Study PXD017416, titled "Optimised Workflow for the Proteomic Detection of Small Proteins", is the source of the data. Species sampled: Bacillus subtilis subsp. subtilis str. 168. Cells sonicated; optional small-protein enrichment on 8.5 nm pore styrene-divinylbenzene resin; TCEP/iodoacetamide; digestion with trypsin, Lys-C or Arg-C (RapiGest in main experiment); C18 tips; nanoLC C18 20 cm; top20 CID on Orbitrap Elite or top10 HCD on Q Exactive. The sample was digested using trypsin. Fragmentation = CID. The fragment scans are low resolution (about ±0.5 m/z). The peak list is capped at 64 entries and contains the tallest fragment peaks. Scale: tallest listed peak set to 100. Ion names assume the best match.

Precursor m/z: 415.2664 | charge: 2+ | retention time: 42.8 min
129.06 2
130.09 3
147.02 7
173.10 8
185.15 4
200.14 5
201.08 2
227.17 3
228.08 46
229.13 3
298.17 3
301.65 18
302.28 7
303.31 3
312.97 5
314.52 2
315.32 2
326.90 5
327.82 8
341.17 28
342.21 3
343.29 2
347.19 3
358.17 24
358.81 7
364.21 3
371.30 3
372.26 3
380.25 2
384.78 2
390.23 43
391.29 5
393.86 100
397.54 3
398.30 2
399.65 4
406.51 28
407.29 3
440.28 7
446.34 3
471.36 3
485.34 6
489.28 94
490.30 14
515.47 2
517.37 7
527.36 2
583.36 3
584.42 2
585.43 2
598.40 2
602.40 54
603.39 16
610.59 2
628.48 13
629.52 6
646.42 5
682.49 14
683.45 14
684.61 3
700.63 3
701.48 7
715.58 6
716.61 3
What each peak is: 129.06 y1-H2O, 130.09 y1-NH3, 147.02 y1, 200.14 a2, 228.08 b2, 301.65 y5++, 341.17 b3, 358.17 y6++, 372.26 y3-H2O, 390.23 y3, 391.29 y3 isotope, 406.51 parent-H2O++, 440.28 b4, 471.36 y4-H2O, 489.28 y4, 490.30 y4 isotope, 527.36 b5, 602.40 y5, 603.39 y5 isotope, 683.45 b6, 684.61 b6 isotope
Top candidate: [Carbamyl]-ALLVSRK
Match confidence: 90%
Mods: carbamylation on the N-terminus
Molecular formula: C36H68N12O10
Calculated monoisotopic mass: 828.5181 Da
Precursor error: +0.1 ppm
Matched intensity: 60%
Cleavages seen: 6 of 6
Protein's organism: Bacillus subtilis
Neutral mass: 828.518 Da